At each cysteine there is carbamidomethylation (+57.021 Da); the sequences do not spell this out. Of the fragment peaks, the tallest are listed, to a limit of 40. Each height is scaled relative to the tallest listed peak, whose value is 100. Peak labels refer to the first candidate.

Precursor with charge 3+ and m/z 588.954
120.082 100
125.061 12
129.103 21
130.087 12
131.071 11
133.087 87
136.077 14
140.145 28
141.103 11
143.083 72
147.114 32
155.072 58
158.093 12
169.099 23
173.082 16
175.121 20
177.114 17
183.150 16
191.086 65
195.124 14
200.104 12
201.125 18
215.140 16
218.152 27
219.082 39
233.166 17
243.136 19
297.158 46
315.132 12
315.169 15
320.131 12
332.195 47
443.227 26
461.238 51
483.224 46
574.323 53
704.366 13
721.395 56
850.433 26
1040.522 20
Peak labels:
120.082 → imm(F)
129.103 → y1-H2O
130.087 → y1-NH3
141.103 → internal-PA-CO
147.114 → y1
169.099 → internal-PA
191.086 → a2
200.104 → internal-AQ
201.125 → y2-NH3
215.140 → internal-LE-CO
218.152 → y2
219.082 → b2
243.136 → internal-LE
297.158 → internal-PAQ
315.132 → internal-QAD
315.169 → y3-NH3
320.131 → b3
332.195 → y3
443.227 → y4-H2O
461.238 → y4
483.224 → internal-PAQAD
574.323 → y5
704.366 → y6-NH3
721.395 → y6
850.433 → y7
Sequence: SMTPAQADLEFLENAK
How sure: 99%
Elemental formula: C76H121N19O27S | Matched intensity: 66% | Source protein: Protein 4.1 (EPB41, P11171) | Organism: Homo sapiens | Residues the ladder does not order: S1-M2, P4-L9

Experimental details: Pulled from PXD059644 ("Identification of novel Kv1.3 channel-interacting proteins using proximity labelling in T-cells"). In terms of species, the sample is from Homo sapiens. Recorded for this sample: strain: Jurkat clone E6-1; material: cells; medium: RPMI-1640 with 10% FBS. The digestion used trypsin. Spectrometer: Q Exactive. Fragment m/z values are singly charged equivalents where a charge could be assigned, and as recorded otherwise.